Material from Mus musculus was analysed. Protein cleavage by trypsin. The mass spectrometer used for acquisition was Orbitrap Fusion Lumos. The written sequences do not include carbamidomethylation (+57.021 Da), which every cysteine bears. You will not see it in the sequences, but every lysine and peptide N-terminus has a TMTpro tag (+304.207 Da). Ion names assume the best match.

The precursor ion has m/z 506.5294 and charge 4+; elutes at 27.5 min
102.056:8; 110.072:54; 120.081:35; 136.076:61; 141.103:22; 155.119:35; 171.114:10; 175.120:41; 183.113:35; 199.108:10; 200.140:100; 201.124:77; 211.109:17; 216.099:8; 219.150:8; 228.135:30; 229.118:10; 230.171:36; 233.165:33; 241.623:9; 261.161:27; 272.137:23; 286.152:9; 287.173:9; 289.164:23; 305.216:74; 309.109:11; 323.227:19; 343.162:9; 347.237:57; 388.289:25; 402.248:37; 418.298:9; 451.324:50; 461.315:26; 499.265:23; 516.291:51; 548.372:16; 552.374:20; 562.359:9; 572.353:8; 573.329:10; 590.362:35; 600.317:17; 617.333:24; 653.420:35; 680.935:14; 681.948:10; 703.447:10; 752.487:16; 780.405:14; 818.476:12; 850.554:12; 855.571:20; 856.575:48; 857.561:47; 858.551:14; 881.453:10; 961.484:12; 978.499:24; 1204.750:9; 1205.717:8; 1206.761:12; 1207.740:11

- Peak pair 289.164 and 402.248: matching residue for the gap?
  The distance between the peaks is 113.084, which fits the residue mass of leucine or isoleucine (L/I), 113.084.

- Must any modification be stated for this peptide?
  Negative.

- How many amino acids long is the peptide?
  14 residues.

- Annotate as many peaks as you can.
  305.216 intact tag | 136.076 immonium Y | 516.291 y4+ | 175.120 y1+ | 402.248 y3+ | 978.499 y8+ | 289.164 y2+ | 272.137 y2-NH3+ | 499.265 y4-NH3+ | 600.317 y5-NH3+ | 780.405 y6+ | 961.484 y8-NH3+ | 881.453 y7+ | 102.056 immonium E

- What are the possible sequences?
  NLDIERPTYTNLNR - near certain, 99%

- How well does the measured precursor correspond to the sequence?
  Theory gives m/z 506.5277; the error is then +3.3 ppm.

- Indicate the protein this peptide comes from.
  Tubulin alpha-1A chain (Tuba1a, P68369), residues 216 to 229 (not unique: other genes encoding it, 7).